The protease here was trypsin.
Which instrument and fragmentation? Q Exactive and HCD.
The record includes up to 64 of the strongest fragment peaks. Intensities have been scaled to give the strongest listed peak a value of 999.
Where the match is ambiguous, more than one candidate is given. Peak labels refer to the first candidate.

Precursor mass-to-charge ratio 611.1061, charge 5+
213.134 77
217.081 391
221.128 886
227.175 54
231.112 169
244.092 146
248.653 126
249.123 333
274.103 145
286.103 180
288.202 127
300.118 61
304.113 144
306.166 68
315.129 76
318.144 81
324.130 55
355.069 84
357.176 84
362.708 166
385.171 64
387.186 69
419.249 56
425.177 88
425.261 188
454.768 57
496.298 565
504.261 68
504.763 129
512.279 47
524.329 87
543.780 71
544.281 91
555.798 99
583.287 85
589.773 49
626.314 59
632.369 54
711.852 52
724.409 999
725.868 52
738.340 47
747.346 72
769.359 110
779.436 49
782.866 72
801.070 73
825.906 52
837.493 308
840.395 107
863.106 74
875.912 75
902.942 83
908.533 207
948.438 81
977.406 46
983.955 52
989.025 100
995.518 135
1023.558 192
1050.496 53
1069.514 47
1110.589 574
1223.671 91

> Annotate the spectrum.
- 213.134: y3^2+
- 217.081: int SE
- 221.128: a2
- 227.175: int IL
- 231.112: b2-H2O
- 244.092: int DQ
- 248.653: y4^2+
- 249.123: b2
- 274.103: int SDA
- 286.103: int SES-H2O
- 288.202: y2
- 304.113: int SES
- 306.166: y5^2+
- 315.129: int ADQ
- 318.144: b3-H2O
- 324.130: int EGH
- 357.176: int DQI
- 362.708: y6^2+
- 387.186: int VTEG
- 419.249: y7^2+
- 425.177: int TEGH
- 425.261: y3
- 454.768: y8^2+
- 496.298: y4
- 512.279: y9^2+
- 555.798: y10^2+
- 626.314: int PDKVAD
- 724.409: y6
- 801.070: y22^3+
- 837.493: y7
- 863.106: y24^3+
- 908.533: y8
- 989.025: y18^2+
- 1023.558: y9
- 1110.589: y10
- 1223.671: y11

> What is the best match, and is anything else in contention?
FTSESVTEGHPDKVADQISDAILDAHLR
Conf.: 99%

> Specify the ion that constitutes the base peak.
The ion y6 gives the peak at m/z 724.409; it corresponds to the last 6 residues (LDAHLR), charge 1+.